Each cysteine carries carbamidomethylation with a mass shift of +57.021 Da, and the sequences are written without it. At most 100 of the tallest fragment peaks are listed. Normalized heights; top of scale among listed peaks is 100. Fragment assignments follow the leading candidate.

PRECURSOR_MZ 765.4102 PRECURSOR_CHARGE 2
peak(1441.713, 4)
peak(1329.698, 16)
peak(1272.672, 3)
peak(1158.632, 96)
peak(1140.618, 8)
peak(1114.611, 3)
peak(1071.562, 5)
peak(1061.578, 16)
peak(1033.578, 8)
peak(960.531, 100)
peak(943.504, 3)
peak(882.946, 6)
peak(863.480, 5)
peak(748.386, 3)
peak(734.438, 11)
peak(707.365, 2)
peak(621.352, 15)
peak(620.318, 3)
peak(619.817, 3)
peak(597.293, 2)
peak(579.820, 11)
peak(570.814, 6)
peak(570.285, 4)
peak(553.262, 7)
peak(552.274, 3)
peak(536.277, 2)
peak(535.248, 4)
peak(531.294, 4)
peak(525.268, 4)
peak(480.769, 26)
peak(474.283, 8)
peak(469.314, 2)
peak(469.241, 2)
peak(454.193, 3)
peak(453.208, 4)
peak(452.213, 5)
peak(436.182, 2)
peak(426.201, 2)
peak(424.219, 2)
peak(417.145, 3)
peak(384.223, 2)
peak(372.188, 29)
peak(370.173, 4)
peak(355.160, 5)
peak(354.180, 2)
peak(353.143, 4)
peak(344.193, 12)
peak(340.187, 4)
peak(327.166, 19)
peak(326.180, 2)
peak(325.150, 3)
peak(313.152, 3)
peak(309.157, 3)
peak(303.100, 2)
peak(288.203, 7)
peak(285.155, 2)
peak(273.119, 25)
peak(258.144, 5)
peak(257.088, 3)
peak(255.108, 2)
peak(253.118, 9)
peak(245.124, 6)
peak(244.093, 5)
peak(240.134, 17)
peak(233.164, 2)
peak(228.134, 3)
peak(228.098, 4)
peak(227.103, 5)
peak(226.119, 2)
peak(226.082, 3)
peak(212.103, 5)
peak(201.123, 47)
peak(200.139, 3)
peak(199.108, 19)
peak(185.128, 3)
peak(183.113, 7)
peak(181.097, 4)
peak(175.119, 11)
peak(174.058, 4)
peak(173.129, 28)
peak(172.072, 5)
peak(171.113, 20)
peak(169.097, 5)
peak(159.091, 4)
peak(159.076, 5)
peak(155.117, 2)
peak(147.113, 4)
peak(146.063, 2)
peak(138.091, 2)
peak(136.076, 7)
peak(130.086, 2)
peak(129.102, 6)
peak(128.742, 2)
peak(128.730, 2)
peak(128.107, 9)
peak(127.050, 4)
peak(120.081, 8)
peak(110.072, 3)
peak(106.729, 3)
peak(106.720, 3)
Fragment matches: y(7) 960.531, y(9) 1158.632, b(2) 201.123, b(4) 372.188, a(2) 173.129, y(7)^2 480.769, int. TGN 273.119, int. PT-CO 171.113, int. PT 199.108, b(3)-H2O 240.134, y(8) 1061.578, y(11) 1329.698, y(4) 621.352, a(4) 344.193, y(1) 175.119, y(9)^2 579.820, y(5) 734.438, y(3) 474.283, immonium F 120.081, y(9)-H2O 1140.618, b(6)-NH3 553.262, b(2)-H2O 183.113, y(2) 288.203, y(9)-H2O^2 570.814, int. GN 172.072, b(5)-NH3 452.213, b(3) 258.144, int. PE 227.103, int. NP 212.103, b(4)-NH3 355.160, y(6) 863.480, int. TG 159.076, y(8)^2 531.294, b(6) 570.285, int. PT-H2O 181.097, int. PEI 340.187, immonium W 159.091, int. TGNP 370.173, y(10) 1272.672, b(6)-H2O 552.274, y(7)-NH3 943.504, int. NPT 313.152, b(4)-H2O 354.180, y(12)-NH3^2 707.365, b(5) 469.241, int. TGN-H2O 255.108
Leading candidate: VTGNPTPEIFWLR (99%)
PTMs: none
Monoisotopic mass: 1528.8038 Da
Precursor mass error: +1.3 ppm
Explained intensity: 75%
Protein: Titin (PSYICH_LOCUS13790, A0A9P0D7V0)
Protein positions: 3153-3165
Organism: Psylliodes chrysocephalus
Precursor neutral mass: 1528.806 Da

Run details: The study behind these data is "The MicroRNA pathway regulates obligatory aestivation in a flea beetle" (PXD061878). The biological material was derived from Psylliodes chrysocephalus. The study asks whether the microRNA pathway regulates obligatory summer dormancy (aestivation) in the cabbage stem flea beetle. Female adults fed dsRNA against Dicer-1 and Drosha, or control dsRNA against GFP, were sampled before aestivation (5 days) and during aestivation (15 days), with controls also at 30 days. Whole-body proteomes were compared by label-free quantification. Proteins were cut into peptides with trypsin. Acquisition: HCD on Q Exactive.